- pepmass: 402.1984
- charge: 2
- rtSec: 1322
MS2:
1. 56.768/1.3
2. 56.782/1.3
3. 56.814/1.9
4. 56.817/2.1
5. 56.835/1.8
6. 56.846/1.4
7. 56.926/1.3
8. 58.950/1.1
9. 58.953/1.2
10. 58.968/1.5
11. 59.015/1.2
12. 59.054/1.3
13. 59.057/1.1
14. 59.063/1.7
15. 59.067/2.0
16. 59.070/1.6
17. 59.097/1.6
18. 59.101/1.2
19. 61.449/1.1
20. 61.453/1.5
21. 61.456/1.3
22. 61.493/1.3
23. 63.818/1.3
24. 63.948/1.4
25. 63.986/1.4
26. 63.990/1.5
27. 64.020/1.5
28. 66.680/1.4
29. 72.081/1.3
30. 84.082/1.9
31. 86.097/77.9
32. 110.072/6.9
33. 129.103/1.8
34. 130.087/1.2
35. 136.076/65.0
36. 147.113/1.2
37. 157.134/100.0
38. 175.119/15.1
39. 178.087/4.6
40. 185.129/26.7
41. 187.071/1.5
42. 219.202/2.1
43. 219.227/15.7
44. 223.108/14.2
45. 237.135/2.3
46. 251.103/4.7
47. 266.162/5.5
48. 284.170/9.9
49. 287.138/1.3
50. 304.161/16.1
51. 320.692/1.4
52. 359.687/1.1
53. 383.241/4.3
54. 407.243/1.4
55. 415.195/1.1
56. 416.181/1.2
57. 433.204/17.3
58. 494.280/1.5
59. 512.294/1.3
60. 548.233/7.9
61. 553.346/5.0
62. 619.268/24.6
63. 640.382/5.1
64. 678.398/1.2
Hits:
* ALADEER | confident
Modified residues: none; Chemical formula: C32H54N10O14; Error: +0.2 ppm; Explained intensity: 59%; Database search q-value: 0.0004; Neutral mass: 802.382 Da; Order taken from the database: A1-L2
Assigned peaks: 86.097 is Imm-L/I; 157.134 is a2+; 175.119 is y1+; 185.129 is b2+; 187.071 is int AD; 287.138 is y2-NH3+; 304.161 is y2+; 415.195 is y3-H2O+; 416.181 is y3-NH3+; 433.204 is y3+; 548.233 is y4+; 619.268 is y5+

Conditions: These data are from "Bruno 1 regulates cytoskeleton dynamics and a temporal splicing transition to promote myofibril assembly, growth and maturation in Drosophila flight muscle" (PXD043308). Source species: Drosophila melanogaster. The sample: material: flight muscle. Proteins were proteolysed with trypsin. These are HCD spectra acquired on Q Exactive HF.